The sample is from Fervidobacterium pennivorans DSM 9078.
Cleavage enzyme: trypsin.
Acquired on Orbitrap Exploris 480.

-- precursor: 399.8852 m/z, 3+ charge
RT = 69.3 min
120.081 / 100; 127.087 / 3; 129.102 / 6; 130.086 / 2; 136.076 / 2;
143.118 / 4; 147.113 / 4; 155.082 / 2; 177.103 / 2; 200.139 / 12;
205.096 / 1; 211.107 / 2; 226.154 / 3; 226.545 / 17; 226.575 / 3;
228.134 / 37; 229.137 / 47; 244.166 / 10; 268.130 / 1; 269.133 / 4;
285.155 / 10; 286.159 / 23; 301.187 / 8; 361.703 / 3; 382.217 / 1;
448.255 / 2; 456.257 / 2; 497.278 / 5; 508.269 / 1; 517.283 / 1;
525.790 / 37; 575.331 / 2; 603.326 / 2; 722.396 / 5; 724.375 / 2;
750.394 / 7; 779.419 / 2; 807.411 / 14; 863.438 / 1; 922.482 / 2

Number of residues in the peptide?
The peptide has 10 residues.

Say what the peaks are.
120.081  imm F
127.087  int(GP-CO)
129.102  y1-H2O
130.086  y1-NH3
147.113  y1
155.082  int(GP)
177.103  a2
205.096  b2
226.154  y2-H2O
244.166  y2
301.187  y3
448.255  y4
456.257  int(GLRE)
497.278  y8^2
517.283  y9-NH3^2
525.790  y9^2
575.331  a5
603.326  b5
722.396  a6
750.394  b6
863.438  y7-NH3

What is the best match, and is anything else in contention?
FGLREFFGPK - almost certain, 99%

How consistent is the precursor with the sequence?
-0.4 ppm, based on a calculated m/z of 399.8854.

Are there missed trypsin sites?
Cleavage was missed after R4, for a total of 1.

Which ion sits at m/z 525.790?
Assignment for m/z 525.790: y9^2, i.e. the last 9 residues (GLREFFGPK), charge 2+.